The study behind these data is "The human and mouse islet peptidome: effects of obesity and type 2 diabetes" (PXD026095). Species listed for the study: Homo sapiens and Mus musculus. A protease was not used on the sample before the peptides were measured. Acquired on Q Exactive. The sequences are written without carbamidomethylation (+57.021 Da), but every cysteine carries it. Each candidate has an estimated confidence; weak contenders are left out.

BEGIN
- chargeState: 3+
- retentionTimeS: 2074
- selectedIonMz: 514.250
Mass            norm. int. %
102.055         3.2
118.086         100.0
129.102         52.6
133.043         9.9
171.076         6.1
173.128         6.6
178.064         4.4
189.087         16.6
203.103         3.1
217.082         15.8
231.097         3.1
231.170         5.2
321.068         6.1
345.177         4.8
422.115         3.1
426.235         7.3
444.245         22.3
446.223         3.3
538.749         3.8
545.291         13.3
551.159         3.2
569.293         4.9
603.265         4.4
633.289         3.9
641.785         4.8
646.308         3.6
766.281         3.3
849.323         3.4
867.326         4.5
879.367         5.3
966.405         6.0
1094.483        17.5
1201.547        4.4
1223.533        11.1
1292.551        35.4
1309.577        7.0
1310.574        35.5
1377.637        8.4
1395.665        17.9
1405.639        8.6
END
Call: SEKVTKCCTESLV (very strong, 99%)
Modified residues: only the fixed ones
Calculated mass: 1539.7273 Da
Backbone bonds with an ion: 8 of 12
From protein: Albumin (ALB, P02769)
Location: 493-505
Taxon: Bos taurus
Interpreted peaks:
102.055  imm. E
118.086  y1
133.043  imm. C(cam)
189.087  a2
203.103  TE-CO internal
217.082  b2
231.097  TE internal
231.170  y2
321.068  CC internal
345.177  b3
422.115  CCT internal
426.235  b4-H2O
444.245  b4
538.749  b9-H2O 2+
545.291  b5
551.159  CCTE internal
603.265  b10-H2O 2+
1094.483  b9
1223.533  b10
1292.551  b11-H2O
1310.574  b11
1405.639  b12-H2O